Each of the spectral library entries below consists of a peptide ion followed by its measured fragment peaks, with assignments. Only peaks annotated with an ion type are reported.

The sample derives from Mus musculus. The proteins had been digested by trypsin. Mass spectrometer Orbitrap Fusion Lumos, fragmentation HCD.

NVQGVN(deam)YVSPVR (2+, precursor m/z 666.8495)
186.123 100 "a2"
991.523 79 "y9"
835.433 57 "y7"
1119.579 47 "y10"
720.402 46 "y6"
458.271 42 "y4"
557.339 35 "y5"
136.075 28 "imm. Y"
214.118 27 "b2"
551.789 27 "y10-H2O^2 M+1"
551.291 27 "y10-H2O^2"
1102.547 26 "y10-NH3"
371.238 21 "y3"
342.177 17 "b3"
934.498 15 "y8"
175.118 15 "y1"
399.199 14 "b4"
228.133 10 "VQ internal"
285.155 9 "VQG internal"
382.173 9 "b4-NH3"
186.087 9 "QG internal"
1101.577 8 "y10-H2O"
How sure: 99%

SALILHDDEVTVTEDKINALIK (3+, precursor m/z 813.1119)
272.160 100 "b3"
970.506 65 "y17^2"
1027.546 64 "y18^2 M+1"
1144.656 51 "y10"
147.112 48 "y1"
385.243 39 "b4"
129.102 37 "y1-H2O"
1027.053 32 "y18^2"
994.493 31 "b9"
572.834 29 "y10^2"
1093.560 27 "b10"
901.972 24 "y16^2"
1043.605 24 "y9"
760.421 24 "y20^3"
228.133 22 "IN internal"
1176.594 21 "b11-H2O"
558.356 20 "y5"
159.076 20 "b2"
130.086 18 "y1-NH3"
357.250 17 "a4"
807.443 17 "precursor-NH3^3"
1033.027 17 "b19^2"
How sure: 99%

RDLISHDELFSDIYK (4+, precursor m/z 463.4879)
483.736 100 "b8^2"
120.080 66 "imm. F"
419.215 56 "b7^2"
540.278 28 "b9^2"
310.176 26 "y2"
625.319 25 "y5"
129.102 15 "y1-H2O"
147.113 14 "y1"
585.336 12 "b5"
136.075 12 "imm. Y"
538.288 11 "y4"
423.260 10 "y3"
130.086 9 "y1-NH3"
316.150 8 "SDI internal"
498.303 8 "b4"
201.123 8 "IS internal"
722.389 7 "b6"
385.219 6 "b3"
361.701 6 "b6^2"
772.383 4 "y6"
292.165 4 "y2-H2O"
966.464 3 "b8"
272.136 3 "b2"
How sure: 99%